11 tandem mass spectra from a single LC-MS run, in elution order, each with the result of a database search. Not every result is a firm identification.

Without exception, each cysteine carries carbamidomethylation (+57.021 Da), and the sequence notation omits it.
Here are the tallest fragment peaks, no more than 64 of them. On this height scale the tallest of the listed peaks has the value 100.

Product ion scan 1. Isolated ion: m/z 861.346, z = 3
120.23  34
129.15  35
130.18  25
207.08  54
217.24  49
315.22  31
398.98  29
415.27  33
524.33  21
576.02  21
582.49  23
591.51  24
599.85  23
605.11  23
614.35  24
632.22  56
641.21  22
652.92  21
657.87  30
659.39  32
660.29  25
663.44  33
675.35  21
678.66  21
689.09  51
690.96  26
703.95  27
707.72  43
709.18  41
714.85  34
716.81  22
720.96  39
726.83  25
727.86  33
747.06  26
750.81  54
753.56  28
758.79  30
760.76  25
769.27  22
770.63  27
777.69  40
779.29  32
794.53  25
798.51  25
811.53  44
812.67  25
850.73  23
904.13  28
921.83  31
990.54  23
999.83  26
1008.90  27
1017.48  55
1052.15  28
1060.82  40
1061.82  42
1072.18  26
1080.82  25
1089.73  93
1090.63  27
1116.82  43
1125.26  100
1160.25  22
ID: FSAGSGSESHTESSRSDDEDS[Phospho]QAK selected as M+1 [doubtful]
Fragment ions: y_15³⁺ at 591.51; y_17³⁺ +ES at 663.44; y_1-H2O at 129.15; y_4-H3PO4 at 415.27; y_19-H3PO4²⁺ at 1017.48; y_21-H3PO4²⁺ at 1089.73; b_18-H2O²⁺ at 904.13; a_2 at 207.08; y_6-H3PO4 or y_11²⁺ at 659.39; Imm-F at 120.23

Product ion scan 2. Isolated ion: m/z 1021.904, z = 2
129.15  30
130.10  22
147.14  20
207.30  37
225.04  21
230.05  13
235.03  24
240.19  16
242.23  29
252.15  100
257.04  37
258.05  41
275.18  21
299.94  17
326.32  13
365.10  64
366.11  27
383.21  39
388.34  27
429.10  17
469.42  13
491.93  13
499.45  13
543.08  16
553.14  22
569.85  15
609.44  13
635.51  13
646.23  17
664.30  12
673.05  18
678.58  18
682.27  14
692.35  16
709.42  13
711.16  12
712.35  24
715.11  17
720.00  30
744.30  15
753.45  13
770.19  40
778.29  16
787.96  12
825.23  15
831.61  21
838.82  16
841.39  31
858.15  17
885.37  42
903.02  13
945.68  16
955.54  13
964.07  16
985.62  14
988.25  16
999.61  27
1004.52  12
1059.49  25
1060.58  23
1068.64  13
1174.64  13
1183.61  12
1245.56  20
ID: HNMSTQADNS[Phospho]DDEELQK selected as M+1 [confident]
Fragment ions: y_1 +K at 147.14; y_2 +Q at 275.18; y_3 +L at 388.34; y_5 +EE at 646.23; b_2 +HN at 252.15; b_3 +M at 383.21; b_7 at 770.19; b_8 +D at 885.37; y_1-H2O at 129.15; y_9-H3PO4 at 1059.49; y_11-H3PO4 at 1245.56; b_2-NH3 at 235.03; b_3-H2O at 365.10; b_6-NH3 at 682.27

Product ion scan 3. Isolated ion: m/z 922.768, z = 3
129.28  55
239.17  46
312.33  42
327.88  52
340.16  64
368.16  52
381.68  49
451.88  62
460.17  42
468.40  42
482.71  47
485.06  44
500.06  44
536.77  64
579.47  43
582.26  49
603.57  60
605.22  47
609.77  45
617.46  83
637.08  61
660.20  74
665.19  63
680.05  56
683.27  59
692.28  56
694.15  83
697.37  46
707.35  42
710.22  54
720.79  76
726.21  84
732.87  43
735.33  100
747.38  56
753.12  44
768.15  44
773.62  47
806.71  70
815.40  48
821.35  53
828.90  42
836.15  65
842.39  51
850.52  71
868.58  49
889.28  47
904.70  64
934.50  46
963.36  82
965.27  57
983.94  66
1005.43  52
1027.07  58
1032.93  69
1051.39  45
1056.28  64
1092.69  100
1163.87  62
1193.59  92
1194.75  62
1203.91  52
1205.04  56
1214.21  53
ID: TTHT[Phospho]PNRSSPLSNVTSAQNSSSQQR selected as M+1 [tentative]; or TTHTPNRSS[Phospho]PLSNVTSAQNSSSQQR selected as M+1 [doubtful]; or TTHTPNRS[Phospho]SPLSNVTSAQNSSSQQR selected as M+1 [doubtful]
The site of the modification is ambiguous.
Fragment ions (best match): y_5 at 605.22; y_6 +S at 692.28; y_7 +N at 806.71; y_8 +Q at 934.50; y_9 +A at 1005.43; y_10 +S at 1092.69; y_11 +T at 1193.59; y_14²⁺ +SNV at 747.38; b_3 +TTH at 340.16; b_11²⁺ at 637.08; a_3 at 312.33; y_11 M+1 at 1194.75

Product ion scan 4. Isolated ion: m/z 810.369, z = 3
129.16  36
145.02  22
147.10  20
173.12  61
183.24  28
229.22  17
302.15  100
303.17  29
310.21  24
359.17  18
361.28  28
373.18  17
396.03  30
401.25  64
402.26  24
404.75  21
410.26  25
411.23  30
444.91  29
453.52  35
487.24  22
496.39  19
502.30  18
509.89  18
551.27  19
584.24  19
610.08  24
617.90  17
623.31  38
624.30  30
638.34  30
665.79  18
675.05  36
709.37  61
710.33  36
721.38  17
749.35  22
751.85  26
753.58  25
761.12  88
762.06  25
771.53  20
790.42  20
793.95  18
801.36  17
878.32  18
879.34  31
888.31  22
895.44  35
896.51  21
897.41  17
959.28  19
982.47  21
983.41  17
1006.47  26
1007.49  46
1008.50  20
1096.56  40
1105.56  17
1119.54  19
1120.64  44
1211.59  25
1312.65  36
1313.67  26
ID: RSDS[Phospho]GVHSPITDNSSVASSTTSR selected as M+1 [fairly confident]; or RS[Phospho]DSGVHSPITDNSSVASSTTSR selected as M+1 [doubtful]
The site of the modification is ambiguous.
Fragment ions (best match): y_5 at 551.27; y_6 +S at 638.34; y_7 +A at 709.37; y_9 +SV at 895.44; y_10 +S at 982.47; y_11 +N at 1096.56; y_12 +D at 1211.59; y_13 +T at 1312.65; b_3 +RSD at 359.17; b_7²⁺ at 410.26; b_9²⁺ +SP at 502.30; y_8-H2O at 790.42; b_6-H3PO4 at 584.24; b_7-H3PO4 at 721.38; b_7-H2O at 801.36; b_7-H3PO4²⁺ at 361.28; b_8-H2O at 888.31; b_10-H3PO4²⁺ at 509.89; b_11-H3PO4 at 1119.54; b_12-H3PO4²⁺ at 617.90; b_13-H3PO4²⁺ at 675.05; b_19-H3PO4³⁺ at 623.31; a_1 at 129.16; b_8-H3PO4²⁺ or y_8²⁺ at 404.75; b_12³⁺ or b_8-H2O²⁺ at 444.91; b_9-H3PO4²⁺ or b_8²⁺ at 453.52; y_7 M+1 at 710.33; y_9 M+1 at 896.51; y_13 M+1 at 1313.67

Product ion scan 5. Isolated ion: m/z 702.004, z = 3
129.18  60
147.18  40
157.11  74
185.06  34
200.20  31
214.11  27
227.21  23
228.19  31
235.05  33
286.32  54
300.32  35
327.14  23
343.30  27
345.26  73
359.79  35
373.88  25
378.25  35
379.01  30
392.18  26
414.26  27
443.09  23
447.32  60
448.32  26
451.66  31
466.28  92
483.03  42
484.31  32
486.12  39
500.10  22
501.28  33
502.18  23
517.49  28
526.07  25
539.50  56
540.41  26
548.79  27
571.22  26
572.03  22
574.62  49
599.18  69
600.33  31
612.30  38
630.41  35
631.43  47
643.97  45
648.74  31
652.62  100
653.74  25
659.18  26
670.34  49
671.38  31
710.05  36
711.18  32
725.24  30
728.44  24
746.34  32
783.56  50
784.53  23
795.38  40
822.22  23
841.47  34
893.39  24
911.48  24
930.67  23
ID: LAPHHNIFM[Oxidation]ANLESS[Phospho]PTK selected as M+1 [fairly confident]
Fragment ions: y_1 +K at 147.18; y_3 +PT at 345.26; y_5 +SS[Phospho] at 599.18; y_6 +E at 728.44; y_7 +L at 841.47; y_15²⁺ at 911.48; b_6 at 670.34; b_7 +I at 783.56; b_7²⁺ at 392.18; b_9²⁺ +FM[Oxidation] at 539.50; y_1-H2O at 129.18; y_4-H3PO4 at 414.26; y_5-H3PO4 at 501.28; a_2 at 157.11; y_5 M+1 at 600.33; b_7 M+1 at 784.53

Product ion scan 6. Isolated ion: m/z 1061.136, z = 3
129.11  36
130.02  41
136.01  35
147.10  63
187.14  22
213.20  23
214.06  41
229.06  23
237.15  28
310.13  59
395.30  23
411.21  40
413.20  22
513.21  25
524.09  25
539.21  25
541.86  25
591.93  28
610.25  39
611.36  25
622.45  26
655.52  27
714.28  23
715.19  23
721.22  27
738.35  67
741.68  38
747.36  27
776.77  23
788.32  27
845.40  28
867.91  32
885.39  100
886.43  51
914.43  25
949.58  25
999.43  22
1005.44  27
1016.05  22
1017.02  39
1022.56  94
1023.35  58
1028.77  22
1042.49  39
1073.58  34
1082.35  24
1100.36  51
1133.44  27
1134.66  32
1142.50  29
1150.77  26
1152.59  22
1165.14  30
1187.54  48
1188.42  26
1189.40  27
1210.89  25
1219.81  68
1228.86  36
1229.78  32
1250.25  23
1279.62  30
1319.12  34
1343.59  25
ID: VNNNADRCENS[Phospho]SFTNVQQHFQAQTYK selected as M+1 [tentative]; or VNNNADRCENSS[Phospho]FTNVQQHFQAQTYK selected as M+1 [doubtful]; or VNNNADRCENSSFT[Phospho]NVQQHFQAQTYK selected as M+1 [doubtful]
The site of the modification is ambiguous.
Fragment ions (best match): y_1 +K at 147.10; y_2 +Y at 310.13; y_3 +T at 411.21; y_4 +Q at 539.21; y_5 +A at 610.25; y_6 +Q at 738.35; y_7 +F at 885.39; y_8 +H at 1022.56; y_15²⁺ at 914.43; b_2 +VN at 214.06; b_5 +NNA at 513.21; b_10 at 1187.54; b_12²⁺ +S[Phospho]S at 721.22; b_14²⁺ +FT at 845.40; b_17²⁺ +NVQ at 1016.05; y_1-H2O at 129.11; y_1-NH3 at 130.02; y_9-NH3 at 1133.44; b_12-H3PO4 at 1343.59; y_8-NH3 or y_17-H3PO4²⁺ at 1005.44; Imm-Y at 136.01; y_7 M+1 at 886.43; b_10 M+1 at 1188.42

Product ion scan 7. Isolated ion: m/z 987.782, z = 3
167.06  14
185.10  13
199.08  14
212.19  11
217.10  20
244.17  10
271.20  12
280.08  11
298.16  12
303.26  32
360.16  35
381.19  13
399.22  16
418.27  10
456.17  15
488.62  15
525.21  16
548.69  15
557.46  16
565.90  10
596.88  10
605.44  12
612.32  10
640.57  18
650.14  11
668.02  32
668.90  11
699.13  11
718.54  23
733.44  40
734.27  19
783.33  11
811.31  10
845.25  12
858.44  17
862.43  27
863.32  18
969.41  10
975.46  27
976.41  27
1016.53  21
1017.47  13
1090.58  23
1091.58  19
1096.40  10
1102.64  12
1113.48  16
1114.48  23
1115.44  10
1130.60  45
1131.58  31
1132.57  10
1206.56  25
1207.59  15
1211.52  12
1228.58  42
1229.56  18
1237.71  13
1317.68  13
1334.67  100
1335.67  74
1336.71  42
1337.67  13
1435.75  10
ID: NRANS[Phospho]STSSENPSLTPFDIESNNDRK selected as M+1 [tentative]; or NRANSS[Phospho]TSSENPSLTPFDIESNNDRK selected as M+1 [doubtful]; or NRANSST[Phospho]SSENPSLTPFDIESNNDRK selected as M+1 [doubtful]; or NRANSSTS[Phospho]SENPSLTPFDIESNNDRK selected as M+1 [doubtful]
The site of the modification is ambiguous.
Fragment ions (best match): y_2 +RK at 303.26; y_3 +D at 418.27; y_6 +SNN at 733.44; y_7 +E at 862.43; y_8 +I at 975.46; y_9 +D at 1090.58; y_10 +F at 1237.71; y_11 +P at 1334.67; y_11²⁺ at 668.02; y_12 +T at 1435.75; y_12²⁺ at 718.54; b_2 +NR at 271.20; b_4 +AN at 456.17; b_7 +S[Phospho]ST at 811.31; b_10 +SSE at 1114.48; b_11 +N at 1228.58; y_11-NH3 at 1317.68; b_5-H3PO4 at 525.21; b_6-H3PO4 at 612.32; b_10-H3PO4 at 1016.53; b_10-H2O at 1096.40; b_11-H3PO4 at 1130.60; b_11-NH3 at 1211.52; b_11-H3PO4²⁺ at 565.90; a_7 at 783.33; y_6 M+1 at 734.27; y_7 M+1 at 863.32; b_10-H3PO4 M+1 at 1017.47; y_9 M+1 at 1091.58; b_10 M+1 at 1115.44; b_11-H3PO4 M+1 at 1131.58; b_11 M+1 at 1229.56; y_11 M+1 at 1335.67

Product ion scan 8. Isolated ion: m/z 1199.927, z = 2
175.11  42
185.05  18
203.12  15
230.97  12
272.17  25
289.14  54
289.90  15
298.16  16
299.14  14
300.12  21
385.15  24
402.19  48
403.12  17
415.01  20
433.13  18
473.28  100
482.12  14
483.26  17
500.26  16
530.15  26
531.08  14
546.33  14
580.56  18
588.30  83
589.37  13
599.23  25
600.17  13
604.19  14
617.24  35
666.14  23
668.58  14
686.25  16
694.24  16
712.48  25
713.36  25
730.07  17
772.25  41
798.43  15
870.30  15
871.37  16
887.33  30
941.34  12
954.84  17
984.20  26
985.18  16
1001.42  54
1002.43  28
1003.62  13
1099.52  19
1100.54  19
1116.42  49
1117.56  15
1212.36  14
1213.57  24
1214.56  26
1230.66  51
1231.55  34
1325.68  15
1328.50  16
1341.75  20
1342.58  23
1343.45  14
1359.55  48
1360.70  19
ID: LSDDDS[Phospho]DIENDNDS[Phospho]DDAINR selected as M+1 [confident]
Fragment ions: y_1 +R at 175.11; y_2 +N at 289.14; y_3 +I at 402.19; y_4 +A at 473.28; y_5 +D at 588.30; y_7 +S[Phospho]D at 870.30; y_10 +DND at 1214.56; y_11 +N at 1328.50; b_5 at 546.33; b_8 +S[Phospho]DI at 941.34; y_2-NH3 at 272.17; y_7-H3PO4 at 772.25; y_8-H3PO4 at 887.33; y_9-H3PO4 at 1001.42; y_10-H3PO4 at 1116.42; y_12-H3PO4 at 1359.55; b_3-H2O at 298.16; y_9 or y_18²⁺ at 1099.52; y_5 M+1 at 589.37; y_9-H3PO4 M+1 at 1002.43; y_10-H3PO4 M+1 at 1117.56; y_12-H3PO4 M+1 at 1360.70

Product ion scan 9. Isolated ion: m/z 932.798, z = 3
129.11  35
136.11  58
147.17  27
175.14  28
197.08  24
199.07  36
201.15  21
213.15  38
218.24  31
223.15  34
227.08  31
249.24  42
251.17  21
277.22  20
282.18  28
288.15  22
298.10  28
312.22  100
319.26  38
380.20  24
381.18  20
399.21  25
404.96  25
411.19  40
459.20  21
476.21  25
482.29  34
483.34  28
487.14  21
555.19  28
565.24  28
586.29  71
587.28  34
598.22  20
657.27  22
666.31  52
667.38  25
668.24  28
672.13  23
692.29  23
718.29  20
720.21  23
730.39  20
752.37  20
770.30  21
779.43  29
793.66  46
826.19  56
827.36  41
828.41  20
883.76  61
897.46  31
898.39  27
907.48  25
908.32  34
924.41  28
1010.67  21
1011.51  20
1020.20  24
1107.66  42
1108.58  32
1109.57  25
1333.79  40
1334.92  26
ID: DPVVAKQS[Phospho]PTASSNPEAEQITFVTAK selected as M+1 [fairly confident]
Fragment ions: y_1 +K at 147.17; y_2 +A at 218.24; y_3 +T at 319.26; y_5 +FV at 565.24; y_6 +T at 666.31; y_7 +I at 779.43; y_8 +Q at 907.48; y_10 +AE at 1107.66; y_12 +PE at 1333.79; y_17²⁺ at 897.46; b_2 +DP at 213.15; b_3 +V at 312.22; b_4 +V at 411.19; b_5 +A at 482.29; y_1-H2O at 129.11; y_2-NH3 at 201.15; y_6 M+1 at 667.38; y_10 M+1 at 1108.58; y_12 M+1 at 1334.92

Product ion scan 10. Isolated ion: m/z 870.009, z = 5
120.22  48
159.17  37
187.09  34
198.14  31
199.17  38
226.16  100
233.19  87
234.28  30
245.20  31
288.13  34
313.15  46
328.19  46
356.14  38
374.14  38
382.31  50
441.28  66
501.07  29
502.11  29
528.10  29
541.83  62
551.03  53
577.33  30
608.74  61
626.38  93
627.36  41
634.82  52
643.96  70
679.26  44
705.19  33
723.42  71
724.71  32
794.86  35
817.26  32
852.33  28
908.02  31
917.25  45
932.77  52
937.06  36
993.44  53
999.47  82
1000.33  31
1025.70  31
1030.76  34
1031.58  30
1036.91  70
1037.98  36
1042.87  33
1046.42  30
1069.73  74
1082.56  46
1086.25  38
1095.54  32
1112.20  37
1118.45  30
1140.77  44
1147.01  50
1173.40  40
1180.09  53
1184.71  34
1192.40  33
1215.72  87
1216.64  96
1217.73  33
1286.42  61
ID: unassigned

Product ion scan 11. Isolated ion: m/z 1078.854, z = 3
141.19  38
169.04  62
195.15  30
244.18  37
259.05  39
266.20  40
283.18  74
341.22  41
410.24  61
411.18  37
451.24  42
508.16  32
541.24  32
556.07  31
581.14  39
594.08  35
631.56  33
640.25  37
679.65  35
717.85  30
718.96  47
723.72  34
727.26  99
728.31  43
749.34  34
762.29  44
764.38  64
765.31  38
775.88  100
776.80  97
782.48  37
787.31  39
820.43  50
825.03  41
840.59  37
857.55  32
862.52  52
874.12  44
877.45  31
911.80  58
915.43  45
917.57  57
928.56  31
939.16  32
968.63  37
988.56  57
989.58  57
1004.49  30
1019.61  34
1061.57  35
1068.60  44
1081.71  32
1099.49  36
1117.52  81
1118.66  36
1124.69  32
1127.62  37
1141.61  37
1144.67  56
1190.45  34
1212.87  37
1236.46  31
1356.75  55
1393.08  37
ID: TSGSSNINDKIPGQSVPPPNSFFPQEPS[Phospho]PK selected as M+1 [fairly confident]
Fragment ions: y_2 +PK at 244.18; y_4 +PS[Phospho] at 508.16; y_7 +PQE at 862.52; b_10 at 1004.49; b_11 +I at 1117.52; y_4-H3PO4 at 410.24; y_7-H3PO4 at 764.38; y_12-H3PO4 at 1356.75; b_19²⁺ or y_25³⁺ at 939.16; b_11 M+1 at 1118.66

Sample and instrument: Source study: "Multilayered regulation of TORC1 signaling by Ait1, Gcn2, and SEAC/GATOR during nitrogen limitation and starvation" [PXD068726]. The analysed material came from Saccharomyces cerevisiae. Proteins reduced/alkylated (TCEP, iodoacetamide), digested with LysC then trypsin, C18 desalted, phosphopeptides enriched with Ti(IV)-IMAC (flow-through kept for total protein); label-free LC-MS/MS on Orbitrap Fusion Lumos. Proteolysis was carried out with trypsin. Measured on Orbitrap Fusion Lumos. Fragment masses are of low resolution, good to about 0.5 m/z.